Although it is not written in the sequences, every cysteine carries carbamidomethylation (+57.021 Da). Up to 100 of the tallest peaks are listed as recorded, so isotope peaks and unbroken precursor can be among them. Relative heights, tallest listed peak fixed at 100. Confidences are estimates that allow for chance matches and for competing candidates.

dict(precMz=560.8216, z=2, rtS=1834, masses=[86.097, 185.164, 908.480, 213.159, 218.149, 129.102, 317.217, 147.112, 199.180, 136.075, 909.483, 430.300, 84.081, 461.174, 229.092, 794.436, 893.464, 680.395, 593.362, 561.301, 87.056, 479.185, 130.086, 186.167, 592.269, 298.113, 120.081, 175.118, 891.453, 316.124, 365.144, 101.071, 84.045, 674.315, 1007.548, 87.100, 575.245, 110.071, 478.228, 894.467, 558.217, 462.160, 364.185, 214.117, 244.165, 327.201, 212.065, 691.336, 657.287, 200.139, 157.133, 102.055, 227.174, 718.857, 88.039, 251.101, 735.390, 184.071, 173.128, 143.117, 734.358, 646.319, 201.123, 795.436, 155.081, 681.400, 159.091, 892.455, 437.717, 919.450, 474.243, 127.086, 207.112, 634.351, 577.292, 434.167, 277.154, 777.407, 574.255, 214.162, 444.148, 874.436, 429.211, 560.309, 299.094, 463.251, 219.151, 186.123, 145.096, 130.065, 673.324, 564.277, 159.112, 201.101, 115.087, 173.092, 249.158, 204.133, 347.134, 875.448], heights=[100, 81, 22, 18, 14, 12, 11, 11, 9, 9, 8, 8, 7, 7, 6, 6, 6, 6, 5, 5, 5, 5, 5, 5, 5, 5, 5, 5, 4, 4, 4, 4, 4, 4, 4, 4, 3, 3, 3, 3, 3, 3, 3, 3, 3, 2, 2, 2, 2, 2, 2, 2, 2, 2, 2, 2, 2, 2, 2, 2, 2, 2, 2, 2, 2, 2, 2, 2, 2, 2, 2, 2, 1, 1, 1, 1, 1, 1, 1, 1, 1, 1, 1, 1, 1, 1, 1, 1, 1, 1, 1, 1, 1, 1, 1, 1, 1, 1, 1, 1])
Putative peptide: LVNNSYLVAK
Estimated confidence: secure, 99%
Monoisotopic mass: 1119.6288 Da; Precursor mass error: -0.1 ppm; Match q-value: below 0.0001; Organism: Phaeodactylum tricornutum; Precursor neutral mass: 1119.629 Da; Order not shown by the fragments: none
Assignments: {"147.112": "y1+", "218.149": "y2+", "317.217": "y3+", "430.300": "y4+", "593.362": "y5+", "680.395": "y6+", "794.436": "y7+", "908.480": "y8+", "1007.548": "y9+", "213.159": "b2+", "327.201": "b3+", "691.336": "b6+", "129.102": "y1-H2O+", "130.086": "y1-NH3+", "200.139": "y2-H2O+", "201.123": "y2-NH3+", "777.407": "y7-NH3+", "891.453": "y8-NH3+", "673.324": "b6-H2O+", "674.315": "b6-NH3+", "185.164": "a2+", "186.123": "internal VN-CO", "214.117": "internal VN", "229.092": "internal NN", "249.158": "internal YL-CO", "251.101": "internal SY", "277.154": "internal YL", "298.113": "internal NNS-H2O", "316.124": "internal NNS", "347.134": "internal NSY-H2O", "364.185": "internal SYL", "365.144": "internal NSY", "463.251": "internal SYLV", "478.228": "internal NSYL", "479.185": "internal NNSY", "84.081": "immonium K-NH3", "86.097": "immonium L/I", "87.056": "immonium N", "136.075": "immonium Y", "87.100": "immonium L/I iso1", "186.167": "a2+ iso1", "214.162": "b2+ iso1", "219.151": "y2+ iso1", "681.400": "y6+ iso1", "795.436": "y7+ iso1", "892.455": "y8-NH3+ iso1", "909.483": "y8+ iso1"}

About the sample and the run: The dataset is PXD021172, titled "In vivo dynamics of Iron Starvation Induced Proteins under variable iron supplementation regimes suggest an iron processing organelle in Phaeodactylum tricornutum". Species sampled: Phaeodactylum tricornutum. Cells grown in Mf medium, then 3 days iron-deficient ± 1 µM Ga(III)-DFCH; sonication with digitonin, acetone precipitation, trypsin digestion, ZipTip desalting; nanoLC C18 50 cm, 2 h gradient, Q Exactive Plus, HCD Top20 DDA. Conditions of this sample: material: cells. The protease here was trypsin. Instrument = Q Exactive Plus.